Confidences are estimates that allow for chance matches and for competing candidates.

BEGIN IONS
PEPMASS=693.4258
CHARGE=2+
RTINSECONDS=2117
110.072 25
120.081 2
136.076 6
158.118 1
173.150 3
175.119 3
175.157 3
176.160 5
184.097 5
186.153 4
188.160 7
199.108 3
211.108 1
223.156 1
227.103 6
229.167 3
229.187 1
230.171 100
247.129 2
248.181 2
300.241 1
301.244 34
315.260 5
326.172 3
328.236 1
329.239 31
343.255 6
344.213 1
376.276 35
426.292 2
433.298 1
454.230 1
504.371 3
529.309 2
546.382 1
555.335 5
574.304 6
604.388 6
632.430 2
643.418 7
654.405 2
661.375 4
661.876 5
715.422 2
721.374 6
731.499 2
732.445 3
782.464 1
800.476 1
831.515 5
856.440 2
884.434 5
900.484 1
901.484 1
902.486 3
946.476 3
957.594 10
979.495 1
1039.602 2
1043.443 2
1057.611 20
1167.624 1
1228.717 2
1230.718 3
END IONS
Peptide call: (+229.16)-VPEVQK(+100.02)K(+229.16) [90%]
Modifications: a TMT 6/10/11-plex tag on the N-terminus, succinylation on K6 and a TMT 6/10/11-plex tag on K7; Elemental formula: C57[13C]8H110N12[15N]2O18; Error: +2.8 ppm; Matched intensity: 60%; Bonds covered: 6 of 6; Source protein: Titin (Ttn, A2ASS6); Protein's organism: Mus musculus; Observed mass: 1384.837 Da; Order not fixed by the main ion series: none
Annotation: 230.171 [whole tag], 301.244 [a1], 326.172 [internal PEV], 329.239 [b1], 376.276 [y1], 426.292 [b2], 454.230 [internal PEVQ], 529.309 [y6^2], 555.335 [b3], 604.388 [y2], 654.405 [b4], 715.422 [y3-17], 732.445 [y3], 782.464 [b5], 831.515 [y4], 1039.602 [y6-18], 1057.611 [y6]

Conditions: Species of origin: Mus musculus. Experimental condition: strain: C57BL/6 background; material: tibialis anterior muscle; health: mixed: healthy and Duchenne muscular dystrophy models; time: 16 weeks of age; multiplexed genotypes: wild type, mdx, mdx52 (3 mice each); fraction: IEF fraction 55. Enzyme: trypsin. How were the spectra acquired? On Q Exactive, using HCD.